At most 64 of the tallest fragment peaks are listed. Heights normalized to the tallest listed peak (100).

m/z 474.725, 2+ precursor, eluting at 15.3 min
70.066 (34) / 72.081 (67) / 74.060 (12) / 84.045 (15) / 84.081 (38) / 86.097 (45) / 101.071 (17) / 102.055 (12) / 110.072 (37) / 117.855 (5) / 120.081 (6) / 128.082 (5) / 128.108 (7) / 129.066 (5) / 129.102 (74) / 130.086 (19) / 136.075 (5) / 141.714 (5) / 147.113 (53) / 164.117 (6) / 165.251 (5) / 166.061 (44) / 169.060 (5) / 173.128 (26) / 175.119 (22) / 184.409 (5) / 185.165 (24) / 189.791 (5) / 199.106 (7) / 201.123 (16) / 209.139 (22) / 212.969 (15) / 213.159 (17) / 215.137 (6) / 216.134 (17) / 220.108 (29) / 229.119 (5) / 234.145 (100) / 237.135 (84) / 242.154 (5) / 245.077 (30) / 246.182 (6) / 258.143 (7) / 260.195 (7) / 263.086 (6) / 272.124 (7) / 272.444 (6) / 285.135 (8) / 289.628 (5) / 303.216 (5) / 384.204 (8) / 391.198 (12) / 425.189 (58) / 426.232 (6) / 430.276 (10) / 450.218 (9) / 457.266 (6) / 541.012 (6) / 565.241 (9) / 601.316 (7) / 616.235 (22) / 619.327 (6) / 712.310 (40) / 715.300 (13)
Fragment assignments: 147.11 -> y1 +K; 234.15 -> y2 +S; 450.22 -> y4 +TD; 565.24 -> y5 +D; 712.31 -> y6 +F; 425.19 -> y7^2 +H; 237.14 -> b2 +VH; 384.20 -> b3 +F; 715.30 -> b6 +DTD; 129.10 -> y1-H2O; 130.09 -> y1-NH3; 216.13 -> y2-H2O; 209.14 -> a2; 285.14 -> int(HF); 72.08 -> imm(V); 74.06 -> imm(T); 84.08 -> imm(K-NH3); 110.07 -> imm(H); 120.08 -> imm(F)
ID: VHFDTDSK [99%]
Modified residues: none; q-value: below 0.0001; Source protein: Elongation factor G, mitochondrial (GFM1, A0AAA9TGR1); Position in protein: 490-497; Residues whose order the peaks leave open: T5-D6

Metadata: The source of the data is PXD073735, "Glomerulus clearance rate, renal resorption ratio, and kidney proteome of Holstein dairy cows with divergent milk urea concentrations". Species sampled: Bos taurus. Recorded for this sample: strain: German Holstein; material: kidney cortex and medulla; medium: total mixed ration, 15% crude protein. Proteolytic enzyme: trypsin. The measurements were made on Q Exactive HF.